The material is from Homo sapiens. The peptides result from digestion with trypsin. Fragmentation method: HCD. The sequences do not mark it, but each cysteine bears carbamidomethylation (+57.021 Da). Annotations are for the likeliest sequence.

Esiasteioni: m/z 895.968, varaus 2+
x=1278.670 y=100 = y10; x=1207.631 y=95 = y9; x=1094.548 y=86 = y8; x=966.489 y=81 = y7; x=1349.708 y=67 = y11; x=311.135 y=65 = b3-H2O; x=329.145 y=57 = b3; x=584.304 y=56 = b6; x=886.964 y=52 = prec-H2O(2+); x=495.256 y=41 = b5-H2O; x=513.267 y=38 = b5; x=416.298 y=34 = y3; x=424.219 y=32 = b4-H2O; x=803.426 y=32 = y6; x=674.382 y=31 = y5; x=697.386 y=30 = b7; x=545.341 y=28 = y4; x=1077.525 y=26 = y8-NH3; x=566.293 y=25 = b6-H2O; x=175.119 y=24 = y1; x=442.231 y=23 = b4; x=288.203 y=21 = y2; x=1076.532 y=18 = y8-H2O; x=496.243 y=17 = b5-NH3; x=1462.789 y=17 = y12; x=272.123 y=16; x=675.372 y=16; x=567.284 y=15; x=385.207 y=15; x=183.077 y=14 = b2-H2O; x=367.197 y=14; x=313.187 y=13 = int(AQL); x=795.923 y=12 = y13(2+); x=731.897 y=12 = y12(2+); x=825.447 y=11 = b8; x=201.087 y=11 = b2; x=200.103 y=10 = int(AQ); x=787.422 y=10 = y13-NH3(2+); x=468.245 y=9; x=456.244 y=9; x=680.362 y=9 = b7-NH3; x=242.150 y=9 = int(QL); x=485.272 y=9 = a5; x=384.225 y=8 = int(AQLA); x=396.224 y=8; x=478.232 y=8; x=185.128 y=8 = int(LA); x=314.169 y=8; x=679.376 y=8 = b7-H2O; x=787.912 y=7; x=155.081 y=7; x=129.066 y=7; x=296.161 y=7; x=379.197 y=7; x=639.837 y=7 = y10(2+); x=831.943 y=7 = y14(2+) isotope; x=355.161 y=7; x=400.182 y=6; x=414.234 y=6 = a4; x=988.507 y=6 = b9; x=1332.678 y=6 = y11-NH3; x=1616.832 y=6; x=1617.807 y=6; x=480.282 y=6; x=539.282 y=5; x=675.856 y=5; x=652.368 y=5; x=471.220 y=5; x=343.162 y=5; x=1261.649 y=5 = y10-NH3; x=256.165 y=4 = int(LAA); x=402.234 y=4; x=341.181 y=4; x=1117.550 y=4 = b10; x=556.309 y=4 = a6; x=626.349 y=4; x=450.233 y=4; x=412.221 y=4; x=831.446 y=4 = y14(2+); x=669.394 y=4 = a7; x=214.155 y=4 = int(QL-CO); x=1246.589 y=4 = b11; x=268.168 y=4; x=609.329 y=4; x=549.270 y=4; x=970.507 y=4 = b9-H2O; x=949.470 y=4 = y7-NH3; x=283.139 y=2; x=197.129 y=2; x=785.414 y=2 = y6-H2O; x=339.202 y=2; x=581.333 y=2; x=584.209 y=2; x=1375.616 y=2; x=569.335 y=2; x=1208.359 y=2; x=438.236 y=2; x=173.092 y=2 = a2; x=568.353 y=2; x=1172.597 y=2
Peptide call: EAQLAALQYEEEKIR
Posterior probability: 0.99
Formula: C78H127N21O27 | Theoretical neutral mass: 1789.9210 Da | Share of listed intensity explained: 83% | Protein match: DISP complex protein LRCH3 (LRCH3, Q96II8) | Position in protein: 482-496 | Organism: Homo sapiens | Precursor neutral mass: 1789.921 Da